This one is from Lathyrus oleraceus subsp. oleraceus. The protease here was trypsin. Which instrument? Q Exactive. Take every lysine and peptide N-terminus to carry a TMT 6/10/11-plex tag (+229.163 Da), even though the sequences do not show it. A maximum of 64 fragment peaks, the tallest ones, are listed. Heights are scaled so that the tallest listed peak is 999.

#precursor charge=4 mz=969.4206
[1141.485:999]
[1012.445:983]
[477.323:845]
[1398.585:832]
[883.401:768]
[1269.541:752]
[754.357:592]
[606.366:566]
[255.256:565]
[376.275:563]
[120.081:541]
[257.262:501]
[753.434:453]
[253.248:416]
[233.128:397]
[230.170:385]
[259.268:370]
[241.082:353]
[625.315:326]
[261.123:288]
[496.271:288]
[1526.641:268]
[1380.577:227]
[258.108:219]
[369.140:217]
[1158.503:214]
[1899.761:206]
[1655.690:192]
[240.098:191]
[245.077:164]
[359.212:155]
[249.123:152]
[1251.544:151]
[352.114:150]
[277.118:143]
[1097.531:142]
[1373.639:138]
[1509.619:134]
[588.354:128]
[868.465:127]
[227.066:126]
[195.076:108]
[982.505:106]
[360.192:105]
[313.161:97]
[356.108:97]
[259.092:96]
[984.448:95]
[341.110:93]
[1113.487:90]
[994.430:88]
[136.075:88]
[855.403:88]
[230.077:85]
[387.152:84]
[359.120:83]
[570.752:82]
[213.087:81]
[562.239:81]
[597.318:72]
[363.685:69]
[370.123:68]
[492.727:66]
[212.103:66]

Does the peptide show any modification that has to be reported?
None to report.

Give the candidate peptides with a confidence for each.
EHEEEEEQEQEEDENPYVFEDNDFETK, 99%

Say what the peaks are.
120.08 imm. F, 136.08 imm. Y, 212.10 internal NP, 227.07 internal ED-H2O, 230.08 internal DN, 230.17 tag ion, 233.13 internal PY-CO, 240.10 internal EQ-H2O, 241.08 internal EE-H2O, 245.08 internal ED, 249.12 internal FE-CO, 258.11 internal EQ, 259.09 internal EE, 261.12 internal PY, 277.12 internal FE, 313.16 b3^2, 341.11 internal DEN-H2O, 359.12 internal DEN, 359.21 b1, 360.19 internal PYV, 369.14 internal EEQ-H2O, 376.28 y1, 387.15 internal EEQ, 477.32 y2, 496.27 b2, 562.24 b7-H2O^2, 588.35 y3-H2O, 597.32 a3, 606.37 y3, 625.32 b3, 753.43 y4, 754.36 b4, 855.40 a5, 868.47 y5, 883.40 b5, 982.51 y6, 984.45 a6, 994.43 b6-H2O, 1012.45 b6, 1097.53 y7, 1113.49 a7, 1141.49 b7, 1269.54 b8, 1373.64 y9, 1380.58 b9-H2O, 1398.59 b9, 1509.62 b10-NH3, 1526.64 b10, 1655.69 b11, 1899.76 b13